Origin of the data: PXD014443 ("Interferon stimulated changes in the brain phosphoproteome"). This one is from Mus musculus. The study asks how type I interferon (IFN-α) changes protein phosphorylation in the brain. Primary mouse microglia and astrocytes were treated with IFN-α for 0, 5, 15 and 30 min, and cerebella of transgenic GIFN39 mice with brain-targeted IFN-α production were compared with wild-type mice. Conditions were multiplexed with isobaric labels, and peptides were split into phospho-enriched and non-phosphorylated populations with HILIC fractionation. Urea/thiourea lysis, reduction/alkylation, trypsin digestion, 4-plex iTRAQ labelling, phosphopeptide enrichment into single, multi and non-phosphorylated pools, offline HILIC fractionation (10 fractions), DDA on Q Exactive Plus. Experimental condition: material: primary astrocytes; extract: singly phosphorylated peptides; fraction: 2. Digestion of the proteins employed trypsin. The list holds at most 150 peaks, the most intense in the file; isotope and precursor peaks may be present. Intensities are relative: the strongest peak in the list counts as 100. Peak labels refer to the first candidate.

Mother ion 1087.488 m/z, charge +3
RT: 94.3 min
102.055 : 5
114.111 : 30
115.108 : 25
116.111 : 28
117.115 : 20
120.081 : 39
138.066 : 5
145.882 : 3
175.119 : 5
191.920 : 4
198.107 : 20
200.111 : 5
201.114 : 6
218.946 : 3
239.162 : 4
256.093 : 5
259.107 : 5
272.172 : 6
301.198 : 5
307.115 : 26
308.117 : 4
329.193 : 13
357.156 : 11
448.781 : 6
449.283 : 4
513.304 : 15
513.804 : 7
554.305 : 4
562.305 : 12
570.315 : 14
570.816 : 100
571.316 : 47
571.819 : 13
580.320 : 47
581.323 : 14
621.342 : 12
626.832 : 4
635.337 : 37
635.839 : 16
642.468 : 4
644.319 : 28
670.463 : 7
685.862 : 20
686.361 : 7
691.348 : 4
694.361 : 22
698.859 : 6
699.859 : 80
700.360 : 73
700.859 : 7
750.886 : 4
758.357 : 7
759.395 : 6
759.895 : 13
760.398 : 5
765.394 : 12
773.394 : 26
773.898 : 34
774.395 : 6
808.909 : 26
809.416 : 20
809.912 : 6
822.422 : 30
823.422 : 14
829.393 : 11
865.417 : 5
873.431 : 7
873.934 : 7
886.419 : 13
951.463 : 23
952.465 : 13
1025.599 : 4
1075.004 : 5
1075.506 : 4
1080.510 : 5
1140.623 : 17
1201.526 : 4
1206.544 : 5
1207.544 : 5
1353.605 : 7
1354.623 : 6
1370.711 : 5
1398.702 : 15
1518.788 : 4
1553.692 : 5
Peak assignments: 175.119 (y1 +R); 272.172 (y2 +P); 329.193 (y3 +G); 644.319 (y6 +PAM[Oxidation]); 758.357 (y7 +N); 829.393 (y8 +A); 886.419 (y9 +G); 1201.526 (y12 +GEE); 670.463 (b3 +[iTRAQ4plex]-RPK[iTRAQ4plex]); 448.781 (b5 2+ +PE); 1025.599 (b6 +E); 513.304 (b6 2+); 1140.623 (b7 +D); 570.816 (b7 2+); 635.337 (b8 2+ +E); 1398.702 (b9 +E); 699.859 (b9 2+); 773.394 (b10 2+ +F); 808.909 (b11 2+ +A); 873.431 (b12 2+ +E); 580.320 (y6-CH4SO); 694.361 (y7-CH4SO); 765.394 (y8-CH4SO); 822.422 (y9-CH4SO); 951.463 (y10-CH4SO); 1080.510 (y11-CH4SO); 562.305 (b7-NH3 2+); 691.348 (b9-NH3 2+); 642.468 (a3); 1370.711 (a9); 102.055 (immonium E); 120.081 (immonium F); 114.111 (reporter ion); 115.108 (reporter ion); 116.111 (reporter ion); 117.115 (reporter ion); 449.283 (b5 2+ 13C); 513.804 (b6 2+ 13C); 571.316 (b7 2+ 13C); 571.819 (b7 2+ 13C2); 581.323 (y6-CH4SO 13C); 635.839 (b8 2+ 13C); 700.360 (b9 2+ 13C); 700.859 (b9 2+ 13C2); 773.898 (b10 2+ 13C); 774.395 (b10 2+ 13C2); 809.416 (b11 2+ 13C); 809.912 (b11 2+ 13C2); 823.422 (y9-CH4SO 13C); 873.934 (b12 2+ 13C); 952.465 (y10-CH4SO 13C)
Assignment: [iTRAQ4plex]-RPK[iTRAQ4plex]PEEDEEFAEFS[Phospho]GEEGANPAM[Oxidation]GPR
Confidence: 0.99
Mods: an iTRAQ 4-plex tag on the N-terminus, an iTRAQ 4-plex tag on K3, phosphorylation on S14 and oxidation on M23 | Bond coverage: 17 of 25 | Measured neutral mass: 3259.442 Da | Order not shown by the fragments: R1-K3, P4-E5, F13-S14, G15-E17, P21-M23